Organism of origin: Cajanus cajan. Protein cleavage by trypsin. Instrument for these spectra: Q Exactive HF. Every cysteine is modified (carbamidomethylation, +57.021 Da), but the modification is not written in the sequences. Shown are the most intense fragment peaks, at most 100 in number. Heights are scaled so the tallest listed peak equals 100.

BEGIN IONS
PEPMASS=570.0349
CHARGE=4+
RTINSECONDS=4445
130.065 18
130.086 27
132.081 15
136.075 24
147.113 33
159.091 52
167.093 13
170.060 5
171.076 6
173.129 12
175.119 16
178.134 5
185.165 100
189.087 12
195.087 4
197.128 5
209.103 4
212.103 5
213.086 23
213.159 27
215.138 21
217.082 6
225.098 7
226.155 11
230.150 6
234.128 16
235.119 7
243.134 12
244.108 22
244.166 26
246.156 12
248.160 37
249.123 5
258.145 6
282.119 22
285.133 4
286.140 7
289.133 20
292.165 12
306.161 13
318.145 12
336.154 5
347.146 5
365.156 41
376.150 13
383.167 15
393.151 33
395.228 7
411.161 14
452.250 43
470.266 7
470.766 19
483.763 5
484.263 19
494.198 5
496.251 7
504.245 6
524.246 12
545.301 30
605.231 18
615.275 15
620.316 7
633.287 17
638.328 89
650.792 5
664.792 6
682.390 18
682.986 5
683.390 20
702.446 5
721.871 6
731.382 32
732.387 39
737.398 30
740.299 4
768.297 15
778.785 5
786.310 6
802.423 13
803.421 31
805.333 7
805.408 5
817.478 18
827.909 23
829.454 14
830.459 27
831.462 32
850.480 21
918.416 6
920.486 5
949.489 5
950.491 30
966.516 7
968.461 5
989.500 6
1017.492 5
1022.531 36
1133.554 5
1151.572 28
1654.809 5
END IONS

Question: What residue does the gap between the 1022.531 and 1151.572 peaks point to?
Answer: The match is glutamate (E): gap 129.041, residue mass 129.043.

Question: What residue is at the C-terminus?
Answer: Lysine (K)

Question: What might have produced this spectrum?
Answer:
1. VLESGHPDYKEGDLVWGFTK (prob. 99%)

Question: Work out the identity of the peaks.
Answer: y1-NH3 at 130.086, Imm-Y at 136.075, y1 at 147.113, Imm-W at 159.091, a2 at 185.165, b2 at 213.159, y2-H2O at 230.150, y2 at 248.160, int. SGH at 282.119, int. GDL at 286.140, int. PDY at 376.150, y3 at 395.228, int. ESGH at 411.161, y4 at 452.250, int. PDYK at 504.245, y5-H2O at 620.316, int. PDYKE at 633.287, y5 at 638.328, y12^2 at 721.871, y6 at 737.398, y14^2 at 827.909, y7 at 850.480, y17^2 at 968.461, y9 at 1022.531, y10-H2O at 1133.554, y10 at 1151.572, y14 at 1654.809
Likely co-fragmented peptide: STFAWGLEAR [z=2] - y1 at 175.119, b2 at 189.087, y2 at 246.156, b3 at 336.154, y5 at 545.301, y6 at 731.382, y7 at 802.423, y8 at 949.489